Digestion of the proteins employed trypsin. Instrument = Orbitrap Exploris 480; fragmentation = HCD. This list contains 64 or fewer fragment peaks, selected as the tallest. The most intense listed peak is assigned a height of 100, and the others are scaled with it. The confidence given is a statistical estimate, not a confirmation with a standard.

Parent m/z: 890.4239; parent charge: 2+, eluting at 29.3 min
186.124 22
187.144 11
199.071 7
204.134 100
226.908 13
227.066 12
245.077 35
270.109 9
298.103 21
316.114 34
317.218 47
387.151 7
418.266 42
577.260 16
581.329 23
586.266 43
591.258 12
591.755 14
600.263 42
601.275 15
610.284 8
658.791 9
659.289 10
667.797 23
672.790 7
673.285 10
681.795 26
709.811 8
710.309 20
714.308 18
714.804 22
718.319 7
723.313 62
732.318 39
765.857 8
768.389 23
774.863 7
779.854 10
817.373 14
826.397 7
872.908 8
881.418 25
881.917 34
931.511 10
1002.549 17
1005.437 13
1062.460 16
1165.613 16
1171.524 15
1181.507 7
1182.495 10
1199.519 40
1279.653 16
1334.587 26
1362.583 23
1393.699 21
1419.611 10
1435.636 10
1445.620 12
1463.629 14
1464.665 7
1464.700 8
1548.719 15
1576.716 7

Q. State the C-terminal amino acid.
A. Lysine, symbol K.

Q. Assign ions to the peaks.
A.
ion	m/z
y(2)	204.134
y(3)	317.218
y(4)	418.266
y(5)	581.329
y(8)	931.511
y(9)	1002.549
y(10)	1165.613
y(11)	1279.653
y(12)	1393.699
y(14)^2	768.389
b(2)	245.077
b(3)	316.114
b(4)	387.151
b(9)	1005.437
b(10)	1062.460
b(11)	1199.519
b(11)^2	600.263
b(12)	1362.583
b(12)^2	681.795
b(13)	1463.629
b(13)^2	732.318
b(14)	1576.716
b(15)^2	817.373
y(2)-H2O	186.124
b(2)-H2O	227.066
b(3)-H2O	298.103
b(11)-H2O	1181.507
b(11)-NH3	1182.495
b(11)-H2O^2	591.258
b(11)-NH3^2	591.755
b(12)-H2O^2	672.790
b(12)-NH3^2	673.285
b(13)-H2O	1445.620
b(13)-H2O^2	723.313
b(14)-H2O^2	779.854
a(11)	1171.524
a(12)	1334.587
a(13)	1435.636
a(14)	1548.719
prec-H2O^2	881.418
prec-NH3^2	881.917

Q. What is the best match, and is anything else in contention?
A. EDAANNYARGHYTIGK, probability 0.99

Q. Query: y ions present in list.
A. y2, y3, y4, y5, y8, y9, y10, y11, y12 and y14.

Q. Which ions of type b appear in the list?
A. b2, b3, b4, b9, b10, b11, b12, b13, b14 and b15.

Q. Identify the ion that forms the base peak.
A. The identity of the m/z 204.134 peak is y(2): the last 2 residues (GK), charge 1+.

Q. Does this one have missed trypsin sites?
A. Missed sites: 1, after R9.